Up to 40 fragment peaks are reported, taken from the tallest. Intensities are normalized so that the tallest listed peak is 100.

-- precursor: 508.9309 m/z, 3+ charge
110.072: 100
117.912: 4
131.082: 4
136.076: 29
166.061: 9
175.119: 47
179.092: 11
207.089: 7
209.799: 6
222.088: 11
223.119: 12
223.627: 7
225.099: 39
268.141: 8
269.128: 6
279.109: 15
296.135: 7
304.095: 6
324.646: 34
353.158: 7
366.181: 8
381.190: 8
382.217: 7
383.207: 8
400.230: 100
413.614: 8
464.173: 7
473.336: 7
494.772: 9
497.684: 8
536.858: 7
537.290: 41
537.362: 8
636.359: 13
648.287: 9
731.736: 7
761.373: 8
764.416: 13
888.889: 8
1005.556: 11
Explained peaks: 110.072 (Imm-H); 175.119 (y1); 207.089 (internal SH-H2O); 225.099 (internal SH); 268.141 (a2); 296.135 (b2); 324.646 (b5^2+); 353.158 (internal SHQ); 381.190 (b6^2+); 382.217 (y3-H2O); 383.207 (y3-NH3); 400.230 (y3); 494.772 (y8-NH3^2+); 537.290 (y4); 636.359 (y5); 648.287 (b5); 761.373 (b6); 764.416 (y6); 1005.556 (y8)
Best hit: TH[+57.0215]SHQLQVHPQR [0.65] or [+57.0215]-THSHQLQVHPQR [0.05] or other [0.30]
The doubt is over which residue is modified.
Observed mass: 1523.771 Da

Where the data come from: The biological material was derived from Arabidopsis thaliana. The protease used was trypsin. Fragmentation = HCD.